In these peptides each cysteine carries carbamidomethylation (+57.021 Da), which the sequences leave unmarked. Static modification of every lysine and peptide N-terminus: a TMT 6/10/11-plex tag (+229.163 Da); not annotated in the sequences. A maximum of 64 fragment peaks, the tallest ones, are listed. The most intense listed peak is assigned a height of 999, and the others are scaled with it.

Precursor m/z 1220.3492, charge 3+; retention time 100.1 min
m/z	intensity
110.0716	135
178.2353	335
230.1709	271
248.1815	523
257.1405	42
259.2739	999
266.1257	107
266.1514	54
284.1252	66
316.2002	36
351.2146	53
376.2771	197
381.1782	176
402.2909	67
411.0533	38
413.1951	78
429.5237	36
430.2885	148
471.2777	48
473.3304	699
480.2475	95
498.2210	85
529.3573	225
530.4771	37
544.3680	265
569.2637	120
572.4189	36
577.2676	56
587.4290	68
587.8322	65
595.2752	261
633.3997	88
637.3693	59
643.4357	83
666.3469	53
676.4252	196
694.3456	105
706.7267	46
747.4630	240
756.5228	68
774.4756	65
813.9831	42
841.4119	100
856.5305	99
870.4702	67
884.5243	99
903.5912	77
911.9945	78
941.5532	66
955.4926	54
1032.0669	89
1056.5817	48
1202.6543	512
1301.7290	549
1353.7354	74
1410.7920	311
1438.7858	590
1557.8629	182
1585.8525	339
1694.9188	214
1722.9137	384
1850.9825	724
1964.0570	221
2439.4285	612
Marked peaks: 1850.9825 is b14, 473.3304 is y2, 1438.7858 is b11, 1301.7290 is b10, 1202.6543 is b9, 1722.9137 is b13, 1585.8525 is b12, 1410.7920 is a11, 230.1709 is tag ion, 544.3680 is y3, 595.2752 is internal PPADVD, 747.4630 is b5, 529.3573 is b3, 1964.0570 is b15, 1694.9188 is a13, 376.2771 is y1, 676.4252 is b4, 1557.8629 is a12, 381.1782 is internal PPAD, 430.2885 is b2, 110.0716 is imm(H), 266.1257 is internal HQ, 856.5305 is a6, 884.5243 is b6, 480.2475 is internal PPADV, 1032.0669 is b16++, 498.2210 is internal PADVD, 643.4357 is y4, 413.1951 is internal FHQ, 903.5912 is y6, 756.5228 is y5, 402.2909 is a2, 284.1252 is internal PAD, 941.5532 is b7, 266.1514 is internal PPA, 471.2777 is b7++
Top hit: SLVFAHGFNVHFHQIVPPADVDVFLVAPK (very high, 98%)
Mods: only the fixed ones
Chemical formula: C170[13C]8H266N40[15N]2O41
Share of listed intensity explained: 67%
Bond coverage: 20 of 28
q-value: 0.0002
Organism: Bacillus subtilis
Residues the ladder does not order: S1-L2, F8-N9, P17-V23

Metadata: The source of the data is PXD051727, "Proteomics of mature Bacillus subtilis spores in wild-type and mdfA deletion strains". Origin (species): Bacillus subtilis PY79. Recorded for this sample: strain: PY79; material: mature spores; extract: high pH reversed-phase peptide fraction; fraction: 8. Digestion enzyme: trypsin. Instrument of acquisition: Orbitrap Fusion.